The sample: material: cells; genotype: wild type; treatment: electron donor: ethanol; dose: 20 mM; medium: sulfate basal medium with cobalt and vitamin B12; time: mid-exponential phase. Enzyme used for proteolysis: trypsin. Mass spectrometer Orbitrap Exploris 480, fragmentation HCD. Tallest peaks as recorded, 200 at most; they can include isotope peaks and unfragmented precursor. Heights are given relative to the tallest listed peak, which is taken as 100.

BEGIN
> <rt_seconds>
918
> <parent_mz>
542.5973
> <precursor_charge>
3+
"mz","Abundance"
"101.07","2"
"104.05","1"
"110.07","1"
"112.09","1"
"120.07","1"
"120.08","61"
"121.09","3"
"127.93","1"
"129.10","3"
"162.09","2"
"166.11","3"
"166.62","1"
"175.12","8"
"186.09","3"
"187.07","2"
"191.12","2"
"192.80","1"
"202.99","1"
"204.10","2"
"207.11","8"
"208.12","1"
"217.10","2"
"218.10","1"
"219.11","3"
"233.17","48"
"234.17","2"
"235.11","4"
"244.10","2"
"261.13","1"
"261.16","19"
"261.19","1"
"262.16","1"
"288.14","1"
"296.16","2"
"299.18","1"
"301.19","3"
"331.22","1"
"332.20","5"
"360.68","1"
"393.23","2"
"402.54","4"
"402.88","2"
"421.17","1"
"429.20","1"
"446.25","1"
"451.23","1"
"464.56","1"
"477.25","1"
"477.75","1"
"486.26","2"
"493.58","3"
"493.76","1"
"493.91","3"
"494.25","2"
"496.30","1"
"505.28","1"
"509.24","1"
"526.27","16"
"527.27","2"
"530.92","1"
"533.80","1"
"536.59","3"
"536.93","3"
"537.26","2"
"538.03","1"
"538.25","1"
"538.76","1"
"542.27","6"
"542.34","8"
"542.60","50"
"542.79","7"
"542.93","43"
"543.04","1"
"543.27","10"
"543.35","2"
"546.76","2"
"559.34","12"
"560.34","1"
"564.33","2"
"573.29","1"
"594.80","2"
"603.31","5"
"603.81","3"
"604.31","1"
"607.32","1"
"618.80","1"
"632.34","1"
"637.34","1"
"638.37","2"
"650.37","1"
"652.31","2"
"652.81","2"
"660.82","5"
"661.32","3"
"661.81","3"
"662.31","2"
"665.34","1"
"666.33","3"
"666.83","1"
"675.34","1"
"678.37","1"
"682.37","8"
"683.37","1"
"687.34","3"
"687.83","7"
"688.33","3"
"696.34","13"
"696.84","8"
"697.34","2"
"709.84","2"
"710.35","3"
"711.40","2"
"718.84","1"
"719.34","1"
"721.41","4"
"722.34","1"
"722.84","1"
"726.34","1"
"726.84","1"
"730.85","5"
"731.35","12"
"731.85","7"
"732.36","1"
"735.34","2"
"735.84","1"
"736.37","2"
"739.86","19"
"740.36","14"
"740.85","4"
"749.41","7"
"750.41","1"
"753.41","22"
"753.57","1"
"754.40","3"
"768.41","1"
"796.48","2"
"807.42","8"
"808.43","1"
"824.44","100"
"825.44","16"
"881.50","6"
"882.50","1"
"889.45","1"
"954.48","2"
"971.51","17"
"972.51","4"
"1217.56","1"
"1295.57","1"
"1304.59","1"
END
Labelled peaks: 175.12 -> y1 | 331.22 -> y2 | 166.11 -> y2^2 | 296.16 -> y4^2 | 360.68 -> y5^2 | 546.76 -> y8^2 | 603.31 -> y9^2 | 660.82 -> y10^2 | 696.34 -> y11^2 | 464.56 -> y11^3 | 739.86 -> y12^2 | 493.58 -> y12^3 | 235.11 -> b2 | 421.17 -> b4 | 1295.57 -> b11 | 726.34 -> b12^2 | 573.29 -> y4-18 | 538.25 -> y8-17^2 | 594.80 -> y9-17^2 | 652.31 -> y10-17^2 | 687.34 -> y11-18^2 | 687.83 -> y11-17^2 | 730.85 -> y12-18^2 | 731.35 -> y12-17^2 | 217.10 -> b2-18 | 288.14 -> b3-18 | 509.24 -> b9-18^2 | 207.11 -> a2 | 536.59 -> p-18^3 | 542.60 -> p^3 | 104.05 -> Imm-M | 112.09 -> Imm-R-17 | 120.08 -> Imm-F | 121.09 -> Imm-F isotope | 166.62 -> y2^2 isotope | 208.12 -> a2 isotope | 218.10 -> b2-18 isotope | 493.91 -> y12^3 isotope | 494.25 -> y12^3 2nd isotope | 536.93 -> p-18^3 isotope | 537.26 -> p-18^3 2nd isotope | 542.93 -> p^3 isotope | 603.81 -> y9^2 isotope | 604.31 -> y9^2 2nd isotope | 661.32 -> y10^2 isotope | 688.33 -> y11-17^2 isotope | 696.84 -> y11^2 isotope | 697.34 -> y11^2 2nd isotope | 726.84 -> b12^2 isotope | 731.85 -> y12-17^2 isotope | 740.36 -> y12^2 isotope | 740.85 -> y12^2 2nd isotope
Proposed peptide: FSADISREEMERR
Estimated probability: 0.99
Could also be: none
Modifications: none | Elemental formula: C66H108N22O24S | Monoisotopic mass: 1624.7628 Da | Precursor error: +4.5 ppm | Bonds covered: 9 of 12 | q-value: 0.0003 | From protein: Methionyl-tRNA formyltransferase (C3Y92_14440, A0A4P6HMS3) | Protein positions: 184-196 | Order not fixed by the main ion series: S6-E8, M10-E11
Probable co-eluting peptide: LFAARPPAGQG, charge 2, m/z 542.80; its peaks: 204.10 -> y2 | 261.16 -> b2 | 332.20 -> b3 | 526.27 -> y6 | 559.34 -> b5 | 682.37 -> y7 | 753.41 -> y8 | 824.44 -> y9 | 881.50 -> b9 | 971.51 -> y10